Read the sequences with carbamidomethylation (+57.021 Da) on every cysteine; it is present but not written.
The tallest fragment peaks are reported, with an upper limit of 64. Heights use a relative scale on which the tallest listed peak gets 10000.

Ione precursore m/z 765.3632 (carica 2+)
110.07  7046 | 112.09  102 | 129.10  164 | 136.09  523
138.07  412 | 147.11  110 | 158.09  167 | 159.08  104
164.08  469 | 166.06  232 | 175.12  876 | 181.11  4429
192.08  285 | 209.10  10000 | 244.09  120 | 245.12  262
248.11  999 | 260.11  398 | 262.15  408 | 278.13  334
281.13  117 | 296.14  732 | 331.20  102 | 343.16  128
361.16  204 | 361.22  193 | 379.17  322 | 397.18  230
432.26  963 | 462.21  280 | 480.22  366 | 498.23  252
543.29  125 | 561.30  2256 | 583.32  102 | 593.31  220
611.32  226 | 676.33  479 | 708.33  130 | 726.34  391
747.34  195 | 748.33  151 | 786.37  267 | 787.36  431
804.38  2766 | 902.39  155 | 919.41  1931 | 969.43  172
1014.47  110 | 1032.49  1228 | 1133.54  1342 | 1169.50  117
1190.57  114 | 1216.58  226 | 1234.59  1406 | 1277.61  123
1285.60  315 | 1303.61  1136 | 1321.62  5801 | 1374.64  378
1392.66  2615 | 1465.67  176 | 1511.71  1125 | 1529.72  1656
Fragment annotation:
y1	175.12
y2	262.15
y3	361.22
y4	432.26
y5	561.30
y6	676.33
y7	804.38
y8	919.41
y9	1032.49
y10	1133.54
y11	1234.59
y12	1321.62
y13	1392.66
b2	209.10
b3	296.14
b4	397.18
b5	498.23
b6	611.32
b7	726.34
b9	969.43
b11	1169.50
y1-NH3	158.09
y2-NH3	245.12
y7-H2O	786.37
y7-NH3	787.36
y8-NH3	902.39
y11-H2O	1216.58
y12-H2O	1303.61
y13-H2O	1374.64
b3-H2O	278.13
b4-H2O	379.17
b5-H2O	480.22
b6-H2O	593.31
b7-H2O	708.33
a2	181.11
a6	583.32
precursor	1529.72
int AS	159.08
int N(deam)Q	244.09
immonium H	110.07
immonium R-NH3	112.09
Proposed peptide: HASTTLN(deam)QDEAVSR
Match probability: 99%
Elemental formula: C61H100N20O26
Theoretical neutral mass: 1528.7118 Da
Precursor error: +0.1 ppm
Bonds covered: 13 of 13

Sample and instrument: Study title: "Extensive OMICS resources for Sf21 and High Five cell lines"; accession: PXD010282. Organisms in this study: Spodoptera frugiperda and Trichoplusia ni. Conditions of this sample: strain: Sf21; material: cells; extract: tryptic peptides, high pH reversed-phase prefractionated; method: MaxQuant Andromeda peak list, HCD FTMS. Proteolysis was carried out with trypsin. Fragments with a clear isotope pattern were recalculated as singly charged ions.